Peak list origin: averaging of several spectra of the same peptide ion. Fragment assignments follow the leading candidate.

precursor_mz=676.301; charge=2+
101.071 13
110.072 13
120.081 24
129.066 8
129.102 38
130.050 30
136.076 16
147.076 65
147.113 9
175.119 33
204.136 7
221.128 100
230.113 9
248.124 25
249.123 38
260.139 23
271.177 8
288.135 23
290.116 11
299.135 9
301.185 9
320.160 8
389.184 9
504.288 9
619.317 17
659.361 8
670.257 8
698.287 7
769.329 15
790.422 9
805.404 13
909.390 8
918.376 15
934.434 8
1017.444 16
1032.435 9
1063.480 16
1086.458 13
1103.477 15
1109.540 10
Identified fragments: 221.13 = a2, 147.08 = y1, 249.12 = b2, 130.05 = y1-NH3, 248.12 = y2, 120.08 = Imm-F, 1017.44 = b9, 1103.48 = y10, 918.38 = b8, 1086.46 = b10-H2O, 110.07 = Imm-H, 101.07 = Imm-Q, 1032.44 = y9, 230.11 = y2-H2O, 129.07 = y1-H2O, 320.16 = b3
Assignment: TFATMDHNVSTQ
Confidence in the match: secure, 99%
Modified residues: none
Molecular formula: C56H86N16O21S
Theoretical neutral mass: 1350.5874 Da
Intensity explained: 55%
Protein match: 3-isopropylmalate dehydratase large subunit (leuC, P0A6A6)
Protein positions: 57-68
Order not shown by the fragments: T1-F2, T4-N8

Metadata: Sample source (organism): Escherichia coli. Fragmentation = HCD.